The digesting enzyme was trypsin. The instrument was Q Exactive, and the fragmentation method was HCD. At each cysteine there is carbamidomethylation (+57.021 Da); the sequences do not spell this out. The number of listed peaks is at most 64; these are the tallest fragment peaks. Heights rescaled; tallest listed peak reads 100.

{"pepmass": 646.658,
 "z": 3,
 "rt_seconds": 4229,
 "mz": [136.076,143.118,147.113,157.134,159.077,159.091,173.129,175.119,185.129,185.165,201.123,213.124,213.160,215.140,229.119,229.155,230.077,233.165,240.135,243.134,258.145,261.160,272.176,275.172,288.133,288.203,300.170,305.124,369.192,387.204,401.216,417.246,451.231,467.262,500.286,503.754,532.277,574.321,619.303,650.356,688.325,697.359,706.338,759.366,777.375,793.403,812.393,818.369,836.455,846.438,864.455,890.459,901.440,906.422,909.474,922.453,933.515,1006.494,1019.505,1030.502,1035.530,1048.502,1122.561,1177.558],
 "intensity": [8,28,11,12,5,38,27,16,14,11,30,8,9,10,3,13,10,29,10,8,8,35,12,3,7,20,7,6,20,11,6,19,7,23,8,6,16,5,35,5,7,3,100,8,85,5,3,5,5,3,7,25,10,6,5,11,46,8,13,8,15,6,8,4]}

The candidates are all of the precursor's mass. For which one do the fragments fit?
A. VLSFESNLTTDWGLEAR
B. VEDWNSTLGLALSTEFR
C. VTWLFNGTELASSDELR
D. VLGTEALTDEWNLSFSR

C (VTWLFNGTELASSDELR). Matched b and y ions per candidate: 5 for A, 3 for B, 14 for C and 3 for D.

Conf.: 0.99
Peak assignments:
- 157.134: int LA-CO
- 159.077: int GT
- 159.091: imm W
- 173.129: a2
- 175.119: y1
- 185.129: int LA
- 201.123: b2
- 215.140: int EL-CO
- 233.165: int LF-CO
- 243.134: int EL
- 261.160: int LF
- 272.176: int WL-CO
- 288.133: int TW
- 288.203: y2
- 300.170: int WL
- 369.192: b3-H2O
- 387.204: b3
- 401.216: int TWL
- 417.246: y3
- 500.286: b4
- 532.277: y4
- 619.303: y5
- 688.325: y6-H2O
- 706.338: y6
- 759.366: y7-H2O
- 777.375: y7
- 890.459: y8
- 1019.505: y9
- 1030.502: b9-H2O
- 1048.502: b9
- 1177.558: y11